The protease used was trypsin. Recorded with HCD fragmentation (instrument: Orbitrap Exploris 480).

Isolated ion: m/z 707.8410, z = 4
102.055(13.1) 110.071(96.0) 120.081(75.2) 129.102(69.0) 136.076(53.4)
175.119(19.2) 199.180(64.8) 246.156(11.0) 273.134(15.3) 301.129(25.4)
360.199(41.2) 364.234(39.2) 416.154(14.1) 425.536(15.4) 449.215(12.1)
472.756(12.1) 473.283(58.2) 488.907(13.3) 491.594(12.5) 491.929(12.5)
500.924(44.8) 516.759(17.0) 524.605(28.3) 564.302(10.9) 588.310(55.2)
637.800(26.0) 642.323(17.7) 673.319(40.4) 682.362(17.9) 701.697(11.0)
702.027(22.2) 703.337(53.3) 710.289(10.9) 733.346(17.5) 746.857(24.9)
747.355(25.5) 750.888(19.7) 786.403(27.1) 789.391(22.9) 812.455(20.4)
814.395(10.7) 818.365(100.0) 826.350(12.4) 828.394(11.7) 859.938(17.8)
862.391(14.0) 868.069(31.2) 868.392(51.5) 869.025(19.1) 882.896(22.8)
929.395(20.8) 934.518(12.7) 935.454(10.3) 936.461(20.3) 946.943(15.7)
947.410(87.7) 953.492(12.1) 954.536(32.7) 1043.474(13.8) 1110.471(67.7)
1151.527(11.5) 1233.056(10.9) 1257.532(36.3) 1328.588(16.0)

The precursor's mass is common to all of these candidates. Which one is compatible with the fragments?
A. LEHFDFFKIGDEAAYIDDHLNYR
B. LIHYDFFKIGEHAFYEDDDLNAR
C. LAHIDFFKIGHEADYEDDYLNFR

B, namely LIHYDFFKIGEHAFYEDDDLNAR.

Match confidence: 99%
Explained peaks: {"Imm-E": 102.055, "Imm-H": 110.071, "Imm-F": 120.081, "Imm-Y": 136.076, "y1": 175.119, "a2": 199.180, "y2": 246.156, "int(HY-CO)": 273.134, "int(HY)": 301.129, "y3": 360.199, "b3": 364.234, "int(HYD)": 416.154, "y4": 473.283, "b12 3+": 500.924, "b13 3+": 524.605, "y5": 588.310, "b5": 642.323, "b11 2+": 682.362, "y6": 703.337, "b12 2+": 750.888, "b13 2+": 786.403, "b6": 789.391, "y7": 818.365, "y14 2+": 826.350, "b14 2+": 859.938, "y15 2+": 882.896, "y8-H2O": 929.395, "b7": 936.461, "y16 2+": 946.943, "y8": 947.410, "y9": 1110.471, "y19 2+": 1151.527, "y20 2+": 1233.056, "y10": 1257.532}